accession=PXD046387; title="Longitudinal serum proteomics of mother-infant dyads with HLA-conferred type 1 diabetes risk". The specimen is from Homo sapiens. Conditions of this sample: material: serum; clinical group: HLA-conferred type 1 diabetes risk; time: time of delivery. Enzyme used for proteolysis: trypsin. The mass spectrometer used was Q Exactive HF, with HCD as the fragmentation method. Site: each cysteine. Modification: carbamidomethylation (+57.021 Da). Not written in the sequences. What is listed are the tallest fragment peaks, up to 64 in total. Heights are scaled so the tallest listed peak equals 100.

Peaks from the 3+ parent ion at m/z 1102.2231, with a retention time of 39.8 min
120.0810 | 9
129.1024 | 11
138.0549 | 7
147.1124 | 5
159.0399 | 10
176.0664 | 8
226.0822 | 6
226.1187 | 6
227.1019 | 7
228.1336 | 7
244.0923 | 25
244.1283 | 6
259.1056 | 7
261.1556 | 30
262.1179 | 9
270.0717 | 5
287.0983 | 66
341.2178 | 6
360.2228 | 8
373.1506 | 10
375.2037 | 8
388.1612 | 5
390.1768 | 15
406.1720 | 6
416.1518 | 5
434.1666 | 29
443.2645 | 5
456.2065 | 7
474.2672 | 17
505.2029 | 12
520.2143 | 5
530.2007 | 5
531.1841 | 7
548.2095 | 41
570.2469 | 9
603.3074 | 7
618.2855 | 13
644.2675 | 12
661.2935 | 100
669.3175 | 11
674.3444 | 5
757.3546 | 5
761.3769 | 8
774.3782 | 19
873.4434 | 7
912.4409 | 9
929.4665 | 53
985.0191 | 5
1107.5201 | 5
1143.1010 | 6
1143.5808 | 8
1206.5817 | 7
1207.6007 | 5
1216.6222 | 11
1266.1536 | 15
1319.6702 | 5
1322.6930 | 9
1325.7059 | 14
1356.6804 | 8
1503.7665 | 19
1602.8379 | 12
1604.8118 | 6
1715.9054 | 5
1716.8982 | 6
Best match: [Carbamyl]-DQFNLIVFSTEATQWRPSLVPASAENVNK
Assignment confidence: leaning, 80%
Neutral mass: 3303.647 Da
Assigned peaks: 120.0810 F immonium; 129.1024 y1-H2O; 147.1124 y1; 159.0399 b1; 226.0822 int. EN-H2O; 228.1336 int. NL; 244.0923 int. EN; 244.1283 y2-NH3; 259.1056 a2; 261.1556 y2; 262.1179 int. FN; 270.0717 b2-NH3; 287.0983 b2; 341.2178 int. NLI; 360.2228 y3; 375.2037 int. FNL; 390.1768 int. QFN; 406.1720 a3; 416.1518 b3-H2O; 434.1666 b3; 456.2065 int. PASAE; 474.2672 y4; 520.2143 a4; 530.2007 b4-H2O; 531.1841 b4-NH3; 548.2095 b4; 570.2469 int. PASAEN; 603.3074 y5; 644.2675 b5-NH3; 661.2935 b5; 674.3444 y6; 757.3546 b6-NH3; 761.3769 y7; 774.3782 b6; 873.4434 b7; 912.4409 y9-NH3; 929.4665 y9; 1207.6007 y22-H2O^2; 1216.6222 y22^2; 1266.1536 y23^2; 1322.6930 y24^2; 1325.7059 y13